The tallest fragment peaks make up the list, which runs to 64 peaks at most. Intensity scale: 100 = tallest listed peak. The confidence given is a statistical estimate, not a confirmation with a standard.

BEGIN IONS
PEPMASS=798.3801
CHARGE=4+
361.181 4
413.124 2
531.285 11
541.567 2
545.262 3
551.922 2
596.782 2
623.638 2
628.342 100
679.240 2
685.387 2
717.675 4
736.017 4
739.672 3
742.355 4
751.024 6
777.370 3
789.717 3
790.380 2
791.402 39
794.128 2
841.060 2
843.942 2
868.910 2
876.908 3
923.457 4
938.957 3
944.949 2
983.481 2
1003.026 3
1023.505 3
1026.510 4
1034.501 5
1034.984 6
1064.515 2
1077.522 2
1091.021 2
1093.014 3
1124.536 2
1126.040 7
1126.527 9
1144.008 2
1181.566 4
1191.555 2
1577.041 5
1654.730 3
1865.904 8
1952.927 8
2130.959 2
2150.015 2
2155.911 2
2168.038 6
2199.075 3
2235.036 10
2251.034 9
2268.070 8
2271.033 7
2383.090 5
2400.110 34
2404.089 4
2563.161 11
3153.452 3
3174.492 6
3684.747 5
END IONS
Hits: {"C[+119.0041]DIDIRKDLYANNVLSGGTTMYPGIADR": "less likely, 35%"}
Observed mass: 3189.491 Da
Annotation: 361.181 y(3) | 531.285 y(5) | 551.922 b(13)+++ | 628.342 y(6) | 679.240 b(5) | 791.402 y(7) | 794.128 parent-NH3++++ | 876.908 b(14)++ | 1023.505 y(9) | 1124.536 y(10) | 1126.040 b(20)-H2O++ | 1126.527 b(20)-NH3++ | 1181.566 y(11) | 1191.555 b(9) | 1865.904 b(15) | 1952.927 b(16) | 2150.015 b(19)-H2O | 2168.038 b(19) | 2251.034 b(20)-H2O | 2383.090 b(21)-NH3 | 2400.110 b(21) | 2563.161 b(22)

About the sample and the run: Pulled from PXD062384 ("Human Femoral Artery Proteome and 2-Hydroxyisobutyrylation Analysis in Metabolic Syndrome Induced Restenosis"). The sample analysed here came from Homo sapiens. Peptides were generated by digestion with trypsin. Spectra from timsTOF Pro. The software merged each recognised isotope cluster into one peak at charge 1.